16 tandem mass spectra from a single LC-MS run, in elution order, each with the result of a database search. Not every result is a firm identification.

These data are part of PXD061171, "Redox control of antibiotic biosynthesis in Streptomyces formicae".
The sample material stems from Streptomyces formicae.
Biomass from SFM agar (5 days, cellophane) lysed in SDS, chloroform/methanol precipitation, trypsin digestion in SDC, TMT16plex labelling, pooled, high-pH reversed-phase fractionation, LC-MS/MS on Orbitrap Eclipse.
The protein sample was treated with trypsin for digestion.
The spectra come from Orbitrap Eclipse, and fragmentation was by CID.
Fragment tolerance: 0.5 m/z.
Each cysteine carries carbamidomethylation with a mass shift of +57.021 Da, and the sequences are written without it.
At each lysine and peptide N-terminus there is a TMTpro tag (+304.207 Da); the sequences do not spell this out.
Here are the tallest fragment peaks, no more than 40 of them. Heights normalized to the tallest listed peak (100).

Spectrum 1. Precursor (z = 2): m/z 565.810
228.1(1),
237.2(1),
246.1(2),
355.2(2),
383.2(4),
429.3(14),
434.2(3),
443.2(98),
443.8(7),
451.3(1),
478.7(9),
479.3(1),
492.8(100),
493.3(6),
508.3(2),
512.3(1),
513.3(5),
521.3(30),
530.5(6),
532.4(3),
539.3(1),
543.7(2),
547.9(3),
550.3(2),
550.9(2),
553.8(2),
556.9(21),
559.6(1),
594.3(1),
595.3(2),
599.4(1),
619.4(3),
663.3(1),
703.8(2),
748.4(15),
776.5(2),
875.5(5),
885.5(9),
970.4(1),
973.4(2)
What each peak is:
246.1 y3 +VGA
383.2 y4 +H
532.4 b2 +QV
619.4 b3 +S
748.4 b4 +E
885.5 b5 +H
443.2 b5²⁺
492.8 b6²⁺ +V
521.3 b7²⁺ +G
556.9 precursor-H2O²⁺
Candidate: QVSEHVGA
Conf.: 0.95
Not ruled out: none
Monoisotopic mass: 1129.6052 Da
Order taken from the database: Q1-V2

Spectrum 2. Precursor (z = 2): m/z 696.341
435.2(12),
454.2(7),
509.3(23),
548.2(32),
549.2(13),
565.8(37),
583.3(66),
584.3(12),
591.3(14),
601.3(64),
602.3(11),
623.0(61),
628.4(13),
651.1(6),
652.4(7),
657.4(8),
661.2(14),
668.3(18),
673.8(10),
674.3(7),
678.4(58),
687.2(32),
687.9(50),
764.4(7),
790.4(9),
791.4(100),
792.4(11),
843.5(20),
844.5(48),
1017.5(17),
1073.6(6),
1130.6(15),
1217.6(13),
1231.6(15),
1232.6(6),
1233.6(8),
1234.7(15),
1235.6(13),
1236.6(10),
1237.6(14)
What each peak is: none made
Candidate: no peptide assigned

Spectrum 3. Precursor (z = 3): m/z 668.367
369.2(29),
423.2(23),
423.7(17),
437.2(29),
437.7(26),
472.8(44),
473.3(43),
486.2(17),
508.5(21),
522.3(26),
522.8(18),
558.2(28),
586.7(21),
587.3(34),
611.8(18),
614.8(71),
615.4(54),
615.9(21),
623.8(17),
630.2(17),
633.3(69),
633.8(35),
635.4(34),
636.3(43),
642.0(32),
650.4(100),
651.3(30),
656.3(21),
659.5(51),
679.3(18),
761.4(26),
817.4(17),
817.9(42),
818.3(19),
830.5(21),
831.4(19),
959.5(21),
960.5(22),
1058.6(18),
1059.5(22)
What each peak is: none made
Candidate: no reliable match

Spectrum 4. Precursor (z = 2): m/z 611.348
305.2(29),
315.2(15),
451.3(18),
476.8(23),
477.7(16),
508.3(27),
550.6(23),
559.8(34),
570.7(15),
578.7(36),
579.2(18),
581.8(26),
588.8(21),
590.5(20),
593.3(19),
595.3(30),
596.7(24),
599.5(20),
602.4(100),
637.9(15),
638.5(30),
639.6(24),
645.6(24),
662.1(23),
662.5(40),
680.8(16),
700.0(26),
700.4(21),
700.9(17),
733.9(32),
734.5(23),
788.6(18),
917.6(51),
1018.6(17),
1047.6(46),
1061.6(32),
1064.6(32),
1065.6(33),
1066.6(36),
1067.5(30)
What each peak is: none made
Candidate: no peptide assigned

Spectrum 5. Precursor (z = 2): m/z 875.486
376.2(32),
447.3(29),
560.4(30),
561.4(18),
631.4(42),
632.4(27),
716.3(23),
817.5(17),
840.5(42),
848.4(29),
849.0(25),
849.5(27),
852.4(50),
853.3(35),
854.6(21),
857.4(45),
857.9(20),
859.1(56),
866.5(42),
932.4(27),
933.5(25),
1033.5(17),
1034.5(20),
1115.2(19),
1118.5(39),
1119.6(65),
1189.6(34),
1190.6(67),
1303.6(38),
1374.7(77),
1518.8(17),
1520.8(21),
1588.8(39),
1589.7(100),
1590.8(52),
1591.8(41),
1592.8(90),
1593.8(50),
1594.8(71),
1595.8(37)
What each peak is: none made
Candidate: unknown

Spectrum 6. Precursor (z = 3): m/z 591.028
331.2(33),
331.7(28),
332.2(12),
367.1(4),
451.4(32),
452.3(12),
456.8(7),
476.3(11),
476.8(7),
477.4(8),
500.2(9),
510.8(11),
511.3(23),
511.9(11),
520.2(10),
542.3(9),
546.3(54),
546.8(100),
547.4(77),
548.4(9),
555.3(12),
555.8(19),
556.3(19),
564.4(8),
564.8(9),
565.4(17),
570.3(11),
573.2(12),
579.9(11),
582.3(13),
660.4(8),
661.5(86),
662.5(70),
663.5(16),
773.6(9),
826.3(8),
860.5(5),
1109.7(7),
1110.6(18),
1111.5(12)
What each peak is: none made
Candidate: no peptide assigned

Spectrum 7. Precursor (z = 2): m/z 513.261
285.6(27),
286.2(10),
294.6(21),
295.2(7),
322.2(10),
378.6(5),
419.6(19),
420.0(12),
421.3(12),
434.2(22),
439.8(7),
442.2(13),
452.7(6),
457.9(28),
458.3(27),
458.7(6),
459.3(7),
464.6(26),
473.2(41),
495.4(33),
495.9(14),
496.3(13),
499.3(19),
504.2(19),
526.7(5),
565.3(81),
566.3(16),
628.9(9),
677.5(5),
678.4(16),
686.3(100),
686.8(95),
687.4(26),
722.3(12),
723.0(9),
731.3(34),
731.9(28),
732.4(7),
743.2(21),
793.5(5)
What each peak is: none made
Candidate: unknown

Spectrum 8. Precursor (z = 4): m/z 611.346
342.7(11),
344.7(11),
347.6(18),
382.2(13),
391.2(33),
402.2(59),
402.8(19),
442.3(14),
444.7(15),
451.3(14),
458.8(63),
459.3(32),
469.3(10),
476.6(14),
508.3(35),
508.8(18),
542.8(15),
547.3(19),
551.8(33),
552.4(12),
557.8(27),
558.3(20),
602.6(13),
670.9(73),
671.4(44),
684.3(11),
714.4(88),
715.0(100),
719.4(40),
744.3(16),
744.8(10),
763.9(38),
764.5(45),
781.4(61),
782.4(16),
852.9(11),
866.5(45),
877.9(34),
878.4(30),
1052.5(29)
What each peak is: none made
Candidate: unknown

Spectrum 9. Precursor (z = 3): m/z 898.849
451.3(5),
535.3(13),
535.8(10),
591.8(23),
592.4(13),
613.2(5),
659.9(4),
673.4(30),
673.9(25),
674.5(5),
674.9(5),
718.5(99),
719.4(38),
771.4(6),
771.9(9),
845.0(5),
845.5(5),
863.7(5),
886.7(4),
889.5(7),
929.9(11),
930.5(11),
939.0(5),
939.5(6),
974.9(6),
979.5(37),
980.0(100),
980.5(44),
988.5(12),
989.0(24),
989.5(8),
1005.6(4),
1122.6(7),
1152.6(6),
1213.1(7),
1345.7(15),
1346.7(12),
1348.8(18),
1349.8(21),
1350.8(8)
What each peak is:
451.3 y1 +K
718.5 y4 +PGL
1005.6 y7 +TSV
1152.6 y8 +F
1348.8 y10 +PV
535.3 b8²⁺
591.8 b9²⁺ +L
1345.7 b10 +Y
673.4 b10²⁺
771.9 b12²⁺ +PV
845.0 b13²⁺ +F
939.5 b15²⁺ +TS
989.0 b16²⁺ +V
980.5 b7-H2O
929.9 b15-H2O²⁺
979.5 b16-H2O²⁺
719.4 y4 iso1
1346.7 b10 iso1
Candidate: AAAQHSQALYPVFTSVPGLK via the M+1 peak
Conf.: 0.90
Not ruled out: none
Monoisotopic mass: 2692.5198 Da
Order taken from the database: A1-A8, P11-V12, T14-S15, P17-L19

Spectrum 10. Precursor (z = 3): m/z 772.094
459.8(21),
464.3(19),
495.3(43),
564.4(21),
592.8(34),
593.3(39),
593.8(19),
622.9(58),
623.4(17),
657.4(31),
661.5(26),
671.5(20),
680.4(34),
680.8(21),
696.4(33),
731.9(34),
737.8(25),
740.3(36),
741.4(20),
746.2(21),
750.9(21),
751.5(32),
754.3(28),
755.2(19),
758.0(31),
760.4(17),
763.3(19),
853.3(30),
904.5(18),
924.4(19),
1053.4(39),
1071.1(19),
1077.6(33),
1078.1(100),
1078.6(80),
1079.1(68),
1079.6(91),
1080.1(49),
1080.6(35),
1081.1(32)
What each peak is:
671.5 y7
592.8 y11²⁺
657.4 y12²⁺ +E
904.5 b7
758.0 b12²⁺
Candidate: GLATEGAPELRDELAALGAR
Conf.: 0.70
Not ruled out: none

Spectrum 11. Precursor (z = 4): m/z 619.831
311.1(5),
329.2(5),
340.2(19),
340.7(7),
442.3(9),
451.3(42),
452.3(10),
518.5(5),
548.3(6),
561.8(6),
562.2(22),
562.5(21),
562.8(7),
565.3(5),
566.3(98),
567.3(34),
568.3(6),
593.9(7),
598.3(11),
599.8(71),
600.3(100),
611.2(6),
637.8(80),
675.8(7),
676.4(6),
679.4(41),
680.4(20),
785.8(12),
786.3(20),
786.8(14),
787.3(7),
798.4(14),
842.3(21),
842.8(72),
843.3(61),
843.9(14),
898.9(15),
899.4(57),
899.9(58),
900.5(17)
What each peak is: none made
Candidate: no reliable match

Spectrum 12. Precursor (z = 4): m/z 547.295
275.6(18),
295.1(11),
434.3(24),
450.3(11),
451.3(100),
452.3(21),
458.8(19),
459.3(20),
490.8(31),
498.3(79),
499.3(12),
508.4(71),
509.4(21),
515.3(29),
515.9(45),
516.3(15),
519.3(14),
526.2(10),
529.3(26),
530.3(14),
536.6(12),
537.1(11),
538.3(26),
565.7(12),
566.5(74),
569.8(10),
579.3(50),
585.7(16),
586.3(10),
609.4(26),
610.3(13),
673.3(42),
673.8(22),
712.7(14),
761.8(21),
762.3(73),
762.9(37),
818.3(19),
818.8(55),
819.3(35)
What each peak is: none made
Candidate: unknown

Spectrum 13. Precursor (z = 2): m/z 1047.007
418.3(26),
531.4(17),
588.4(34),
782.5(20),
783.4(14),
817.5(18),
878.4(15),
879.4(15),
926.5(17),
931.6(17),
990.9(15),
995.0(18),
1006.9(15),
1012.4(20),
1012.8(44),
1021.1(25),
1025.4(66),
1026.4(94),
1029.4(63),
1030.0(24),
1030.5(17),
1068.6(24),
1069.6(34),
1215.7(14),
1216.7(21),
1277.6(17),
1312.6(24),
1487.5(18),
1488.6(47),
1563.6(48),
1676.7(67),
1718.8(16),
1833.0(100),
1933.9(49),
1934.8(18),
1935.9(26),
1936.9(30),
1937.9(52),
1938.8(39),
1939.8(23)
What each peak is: none made
Candidate: no reliable match

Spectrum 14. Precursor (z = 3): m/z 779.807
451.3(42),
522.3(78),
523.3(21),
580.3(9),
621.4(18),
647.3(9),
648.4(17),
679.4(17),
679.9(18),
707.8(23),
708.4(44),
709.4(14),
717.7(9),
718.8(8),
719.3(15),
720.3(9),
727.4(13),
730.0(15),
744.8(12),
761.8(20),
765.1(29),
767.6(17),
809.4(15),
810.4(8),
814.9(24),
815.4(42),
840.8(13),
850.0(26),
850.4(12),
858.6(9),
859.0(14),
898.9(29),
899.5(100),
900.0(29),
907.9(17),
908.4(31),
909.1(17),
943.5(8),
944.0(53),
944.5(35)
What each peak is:
451.3 y1 +K
522.3 y2 +A
621.4 y3 +V
708.4 y4 +S
809.4 y5 +T
679.9 b9²⁺
707.8 b10²⁺ +G
815.4 b12²⁺ +LT
858.6 b13²⁺ +S
908.4 b14²⁺ +V
944.0 b15²⁺ +A
580.3 b7²⁺ or y9-H2O²⁺
523.3 y2 iso1
709.4 y4 iso1
810.4 y5 iso1
Candidate: RVEEVLEVVGLTSVAK via the M+1 peak
Conf.: 0.90
Not ruled out: none
Monoisotopic mass: 2335.3972 Da
Order taken from the database: R1-V9

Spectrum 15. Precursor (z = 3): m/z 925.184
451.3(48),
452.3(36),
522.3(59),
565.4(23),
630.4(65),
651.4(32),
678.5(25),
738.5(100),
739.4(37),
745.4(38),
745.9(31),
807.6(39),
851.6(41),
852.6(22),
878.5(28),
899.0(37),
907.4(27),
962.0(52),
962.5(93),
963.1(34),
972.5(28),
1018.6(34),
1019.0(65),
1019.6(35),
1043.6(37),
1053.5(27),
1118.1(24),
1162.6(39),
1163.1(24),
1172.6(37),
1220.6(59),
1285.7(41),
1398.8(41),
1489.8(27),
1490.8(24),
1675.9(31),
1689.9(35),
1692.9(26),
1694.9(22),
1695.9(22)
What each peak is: none made
Candidate: no reliable match

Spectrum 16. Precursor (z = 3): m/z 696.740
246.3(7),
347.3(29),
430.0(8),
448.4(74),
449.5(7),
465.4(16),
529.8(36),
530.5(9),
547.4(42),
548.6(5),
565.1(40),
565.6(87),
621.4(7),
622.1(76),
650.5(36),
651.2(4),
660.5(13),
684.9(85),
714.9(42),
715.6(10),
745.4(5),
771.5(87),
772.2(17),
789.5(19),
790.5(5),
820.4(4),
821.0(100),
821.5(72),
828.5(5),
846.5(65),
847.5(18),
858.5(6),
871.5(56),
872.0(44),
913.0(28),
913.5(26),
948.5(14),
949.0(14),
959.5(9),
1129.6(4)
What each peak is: none made
Candidate: no peptide assigned